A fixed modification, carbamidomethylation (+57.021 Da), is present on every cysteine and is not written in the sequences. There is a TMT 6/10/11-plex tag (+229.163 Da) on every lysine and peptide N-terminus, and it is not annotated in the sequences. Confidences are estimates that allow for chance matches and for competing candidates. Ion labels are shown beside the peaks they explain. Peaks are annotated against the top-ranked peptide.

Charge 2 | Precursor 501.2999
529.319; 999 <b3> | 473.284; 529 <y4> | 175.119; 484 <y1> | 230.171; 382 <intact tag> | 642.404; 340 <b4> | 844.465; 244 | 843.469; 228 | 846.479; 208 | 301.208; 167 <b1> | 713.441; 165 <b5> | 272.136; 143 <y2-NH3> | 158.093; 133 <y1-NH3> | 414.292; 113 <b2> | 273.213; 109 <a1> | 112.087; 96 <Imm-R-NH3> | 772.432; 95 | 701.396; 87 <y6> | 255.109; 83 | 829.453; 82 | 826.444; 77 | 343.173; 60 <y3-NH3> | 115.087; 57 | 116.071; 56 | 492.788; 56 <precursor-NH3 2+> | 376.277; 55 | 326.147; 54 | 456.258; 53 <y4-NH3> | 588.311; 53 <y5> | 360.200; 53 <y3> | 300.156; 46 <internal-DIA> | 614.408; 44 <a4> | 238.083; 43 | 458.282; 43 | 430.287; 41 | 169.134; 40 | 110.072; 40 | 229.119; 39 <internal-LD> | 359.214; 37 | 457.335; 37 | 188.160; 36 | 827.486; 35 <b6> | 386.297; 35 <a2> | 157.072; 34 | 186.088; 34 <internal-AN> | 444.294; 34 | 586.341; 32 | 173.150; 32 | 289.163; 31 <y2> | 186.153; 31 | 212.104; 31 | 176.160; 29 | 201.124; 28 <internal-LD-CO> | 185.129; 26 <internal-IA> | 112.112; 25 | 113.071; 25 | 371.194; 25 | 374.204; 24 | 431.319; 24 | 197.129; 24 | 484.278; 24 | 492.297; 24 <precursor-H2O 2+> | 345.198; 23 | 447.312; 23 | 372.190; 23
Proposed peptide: ALDIANR (0.99)
Molecular formula: C40[13C]4H77N12[15N]O13
Matched intensity: 68%
Bond coverage: 6 of 6
Protein's organism: Saccharomyces cerevisiae
Termini: one end was not made by the enzyme
Stretches of unproven order: none

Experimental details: Sample from Saccharomyces cerevisiae. Nuclei isolated with a kit, bead-beaten in urea buffer, reduced, alkylated, methanol/chloroform precipitated, trypsin digested, C18 desalted, TMT labelled and pooled; nano C18 LC, 2 h gradient, Q Exactive HF-X, HCD MS2. Recorded for this sample: strain: BY4743 (diploid); material: isolated nuclei. Protein digestion was performed with trypsin.